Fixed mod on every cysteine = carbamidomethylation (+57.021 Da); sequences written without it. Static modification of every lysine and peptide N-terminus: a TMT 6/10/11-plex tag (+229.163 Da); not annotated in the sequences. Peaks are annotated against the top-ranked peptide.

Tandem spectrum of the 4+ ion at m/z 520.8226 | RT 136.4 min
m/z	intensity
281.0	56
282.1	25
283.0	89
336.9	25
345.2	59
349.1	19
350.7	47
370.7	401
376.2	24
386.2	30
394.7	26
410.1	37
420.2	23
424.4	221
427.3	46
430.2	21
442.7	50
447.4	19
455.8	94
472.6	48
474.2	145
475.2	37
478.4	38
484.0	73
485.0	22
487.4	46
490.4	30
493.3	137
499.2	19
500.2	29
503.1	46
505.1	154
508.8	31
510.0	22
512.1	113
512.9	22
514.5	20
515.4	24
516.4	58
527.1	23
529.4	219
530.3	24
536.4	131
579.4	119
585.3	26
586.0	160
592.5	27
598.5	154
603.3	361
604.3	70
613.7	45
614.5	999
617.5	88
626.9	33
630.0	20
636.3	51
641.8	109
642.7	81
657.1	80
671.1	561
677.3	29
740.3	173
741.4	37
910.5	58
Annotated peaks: 345.2 [y3+], 370.7 [y6++], 424.4 [b3++], 427.3 [y7++], 455.8 [y8++], 474.2 [y4+], 475.2 [y4+ isotope], 529.4 [b5++], 536.4 [b10+++], 579.4 [b11+++], 585.3 [y5-H2O+], 586.0 [b6++], 598.5 [b12+++], 603.3 [y5+], 604.3 [y5+ isotope], 614.5 [b7++], 617.5 [y11++], 671.1 [b8++], 740.3 [y6+], 741.4 [y6+ isotope], 910.5 [y8+]
Possible sequences:
- KIFPLLGLHEEGLR (high, 99%)
Precursor error: +0.1 ppm
Matched intensity: 68%
Termini: one end was not made by the enzyme
Residues whose order the peaks leave open: K1-F3, P4-L5, L13-R14

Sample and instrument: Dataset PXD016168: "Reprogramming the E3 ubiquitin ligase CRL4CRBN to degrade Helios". organism=Homo sapiens. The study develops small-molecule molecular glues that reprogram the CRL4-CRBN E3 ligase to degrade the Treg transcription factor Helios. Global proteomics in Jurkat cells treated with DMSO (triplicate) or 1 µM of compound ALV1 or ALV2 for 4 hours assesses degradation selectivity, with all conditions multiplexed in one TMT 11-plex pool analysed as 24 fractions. Experimental condition: run type: fraction series; strain: Jurkat; material: cells; health: T-cell acute lymphoblastic leukemia cell line; time: 4 hours; tmt channels: vehicle (DMSO) x3, ALV1 1 µM, ALV2 1 µM; fraction: 4. Digestion: trypsin. The measurements used Orbitrap Fusion Lumos as the mass spectrometer and CID for fragmentation. Fragment masses are of low resolution, good to about 0.5 m/z.